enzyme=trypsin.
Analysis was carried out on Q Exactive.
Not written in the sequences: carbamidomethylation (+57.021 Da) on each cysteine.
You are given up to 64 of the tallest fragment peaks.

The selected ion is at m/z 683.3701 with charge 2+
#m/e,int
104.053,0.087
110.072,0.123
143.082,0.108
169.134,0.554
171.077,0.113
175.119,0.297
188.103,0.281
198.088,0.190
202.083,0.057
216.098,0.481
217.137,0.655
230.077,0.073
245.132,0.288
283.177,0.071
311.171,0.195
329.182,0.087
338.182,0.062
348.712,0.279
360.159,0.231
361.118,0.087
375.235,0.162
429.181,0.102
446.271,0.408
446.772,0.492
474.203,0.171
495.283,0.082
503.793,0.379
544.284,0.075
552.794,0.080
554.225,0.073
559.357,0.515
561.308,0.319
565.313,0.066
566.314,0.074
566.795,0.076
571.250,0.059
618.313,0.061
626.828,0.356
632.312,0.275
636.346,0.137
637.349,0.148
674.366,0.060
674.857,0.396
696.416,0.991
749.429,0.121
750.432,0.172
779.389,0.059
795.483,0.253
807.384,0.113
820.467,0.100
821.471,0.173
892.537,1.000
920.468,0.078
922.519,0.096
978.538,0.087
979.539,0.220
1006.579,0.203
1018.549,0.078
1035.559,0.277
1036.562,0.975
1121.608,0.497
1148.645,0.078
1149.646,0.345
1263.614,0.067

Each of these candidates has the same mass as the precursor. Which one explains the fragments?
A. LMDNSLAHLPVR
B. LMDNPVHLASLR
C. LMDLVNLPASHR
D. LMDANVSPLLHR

The answer is B.

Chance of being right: 0.99
Fragment ions: 175.119 -> y1 | 375.235 -> y3 | 446.271 -> y4 | 559.357 -> y5 | 696.416 -> y6 | 348.712 -> y6^2 | 795.483 -> y7 | 892.537 -> y8 | 446.772 -> y8^2 | 1006.579 -> y9 | 503.793 -> y9^2 | 1121.608 -> y10 | 561.308 -> y10^2 | 626.828 -> y11^2 | 245.132 -> b2 | 360.159 -> b3 | 474.203 -> b4 | 571.250 -> b5 | 807.384 -> b7 | 920.468 -> b8 | 495.283 -> y9-NH3^2 | 552.794 -> y10-NH3^2 | 618.313 -> y11-NH3^2 | 554.225 -> b5-NH3 | 217.137 -> a2 | 779.389 -> a7 | 674.366 -> p-H2O^2 | 674.857 -> p-NH3^2 | 202.083 -> DN-CO internal | 230.077 -> DN internal | 311.171 -> NPV internal | 361.118 -> MDN internal | 104.053 -> imm. M | 110.072 -> imm. H